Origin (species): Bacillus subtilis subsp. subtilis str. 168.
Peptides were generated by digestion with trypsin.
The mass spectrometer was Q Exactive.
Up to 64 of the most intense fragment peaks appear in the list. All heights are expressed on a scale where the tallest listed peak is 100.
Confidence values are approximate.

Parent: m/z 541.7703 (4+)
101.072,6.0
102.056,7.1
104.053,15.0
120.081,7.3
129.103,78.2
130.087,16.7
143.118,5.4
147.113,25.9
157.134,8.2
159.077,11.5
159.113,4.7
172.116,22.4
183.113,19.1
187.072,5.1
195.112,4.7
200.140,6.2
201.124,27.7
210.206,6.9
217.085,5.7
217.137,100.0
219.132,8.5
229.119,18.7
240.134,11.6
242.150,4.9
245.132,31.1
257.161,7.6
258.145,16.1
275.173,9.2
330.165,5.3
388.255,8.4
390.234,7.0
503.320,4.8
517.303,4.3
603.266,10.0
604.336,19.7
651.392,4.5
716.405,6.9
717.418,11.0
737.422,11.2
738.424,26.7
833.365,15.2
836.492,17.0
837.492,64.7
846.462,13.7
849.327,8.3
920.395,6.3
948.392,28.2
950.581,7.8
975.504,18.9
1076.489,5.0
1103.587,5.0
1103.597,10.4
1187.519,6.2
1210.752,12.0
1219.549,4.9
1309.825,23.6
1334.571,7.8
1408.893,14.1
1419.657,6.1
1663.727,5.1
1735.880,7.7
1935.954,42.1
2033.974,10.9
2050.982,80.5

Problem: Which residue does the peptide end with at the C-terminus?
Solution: Lysine, K.

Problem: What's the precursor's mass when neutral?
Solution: From (m/z − 1.00728) × 4 we get 2163.052 Da.

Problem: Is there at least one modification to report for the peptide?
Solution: Nope.

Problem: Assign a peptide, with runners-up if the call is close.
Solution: LDAEMRDMVKEEISELQK
How sure: very strong, 99%

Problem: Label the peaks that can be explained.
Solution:
101.072 → immonium Q
102.056 → immonium E
104.053 → immonium M
129.103 → y1-H2O
130.087 → y1-NH3
147.113 → y1
201.124 → a2
229.119 → b2
257.161 → y2-H2O
258.145 → y2-NH3
275.173 → y2
330.165 → int(EIS)
388.255 → y3
517.303 → y4
604.336 → y5
717.418 → y6
846.462 → y7
975.504 → y8
1103.597 → y9
1735.880 → y14
1935.954 → y16
2033.974 → y17-NH3
2050.982 → y17

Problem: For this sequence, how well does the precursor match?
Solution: Using the theoretical m/z of 541.7711, one obtains an error of -1.4 ppm.

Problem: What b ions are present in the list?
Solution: b2.

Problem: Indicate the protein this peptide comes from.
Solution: Peptide chain release factor 1 (prfA, P45872), residues 69 to 86.

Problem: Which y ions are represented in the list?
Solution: y1, y2, y3, y4, y5, y6, y7, y8, y9, y14, y16 and y17.